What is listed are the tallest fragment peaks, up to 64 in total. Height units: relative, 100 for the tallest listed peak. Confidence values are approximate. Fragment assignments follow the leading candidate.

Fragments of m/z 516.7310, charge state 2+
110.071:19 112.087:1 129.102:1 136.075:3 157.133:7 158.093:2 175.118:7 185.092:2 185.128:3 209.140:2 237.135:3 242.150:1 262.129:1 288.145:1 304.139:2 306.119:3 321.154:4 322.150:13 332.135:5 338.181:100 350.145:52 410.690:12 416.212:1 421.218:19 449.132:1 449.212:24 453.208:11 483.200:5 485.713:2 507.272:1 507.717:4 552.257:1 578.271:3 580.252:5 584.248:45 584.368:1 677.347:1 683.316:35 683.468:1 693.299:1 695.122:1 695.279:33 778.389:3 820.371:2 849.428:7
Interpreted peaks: 338.18 -> y2 | 350.15 -> b3 | 584.25 -> y4 | 683.32 -> y5 | 695.28 -> b6 | 449.21 -> b4 | 110.07 -> imm. H | 421.22 -> a4 | 322.15 -> a3 | 410.69 -> y6(2+) | 453.21 -> y3 | 175.12 -> y1 | 580.25 -> b5 | 332.14 -> b3-H2O | 483.20 -> internal HVMD | 321.15 -> y2-NH3 | 136.08 -> imm. Y | 237.14 -> internal HV | 209.14 -> internal HV-CO | 820.37 -> y6 | 158.09 -> y1-NH3 | 185.09 -> a2 | 112.09 -> imm. R-NH3 | 552.26 -> a5
Proposed sequence: [Glu->pyro-Glu]-ETHVMDYR
Reliability: 70%
Lower-ranked matches: n/a

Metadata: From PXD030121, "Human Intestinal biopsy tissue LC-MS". The sample is from Homo sapiens. Sample details: material: colon biopsy tissue; clinical group: severe ulcerative colitis; treatment: none (no infliximab history). The digestion used trypsin. Mass spectrometer: Orbitrap Exploris 480. Fragmentation method: HCD.